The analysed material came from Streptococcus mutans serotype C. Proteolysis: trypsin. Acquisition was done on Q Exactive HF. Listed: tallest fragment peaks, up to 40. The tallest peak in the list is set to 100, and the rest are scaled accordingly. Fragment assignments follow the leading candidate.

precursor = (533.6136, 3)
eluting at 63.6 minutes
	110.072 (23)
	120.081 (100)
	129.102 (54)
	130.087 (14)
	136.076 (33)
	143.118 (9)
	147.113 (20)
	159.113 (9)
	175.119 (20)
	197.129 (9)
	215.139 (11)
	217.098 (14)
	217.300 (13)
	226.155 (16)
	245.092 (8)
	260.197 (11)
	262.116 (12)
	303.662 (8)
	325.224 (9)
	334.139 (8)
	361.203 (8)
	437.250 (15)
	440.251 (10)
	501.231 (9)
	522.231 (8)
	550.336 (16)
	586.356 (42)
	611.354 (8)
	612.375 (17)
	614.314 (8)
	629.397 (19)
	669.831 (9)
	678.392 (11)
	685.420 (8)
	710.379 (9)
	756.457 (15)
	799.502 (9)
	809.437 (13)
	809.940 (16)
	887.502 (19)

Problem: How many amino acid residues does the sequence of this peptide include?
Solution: The peptide is 14 residues long.

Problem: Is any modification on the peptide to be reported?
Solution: No, none.

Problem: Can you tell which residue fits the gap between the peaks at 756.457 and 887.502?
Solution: The observed gap, 131.045, agrees with the residue mass of methionine (M), 131.040.

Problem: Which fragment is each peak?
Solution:
| m/z | ion |
|---|---|
| 147.11 | y1 |
| 361.20 | y3 |
| 586.36 | y5 |
| 685.42 | y6 |
| 756.46 | y7 |
| 887.50 | y8 |
| 262.12 | b2 |
| 129.10 | y1-H2O |
| 130.09 | y1-NH3 |
| 245.09 | b2-NH3 |
| 197.13 | int(VP) |
| 226.16 | int(PK) |
| 325.22 | int(VPK) |
| 440.25 | int(PKVD) |
| 120.08 | immonium F |
| 136.08 | immonium Y |

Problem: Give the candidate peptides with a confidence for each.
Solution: FNYTSVMAVPKVDK [99%]

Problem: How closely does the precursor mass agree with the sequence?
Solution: The deviation from the calculated m/z of 533.6131 is +1.0 ppm.

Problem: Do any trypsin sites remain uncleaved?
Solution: Uncut after K11; total 1.

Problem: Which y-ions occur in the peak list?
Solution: y1, y3, y5, y6, y7 and y8.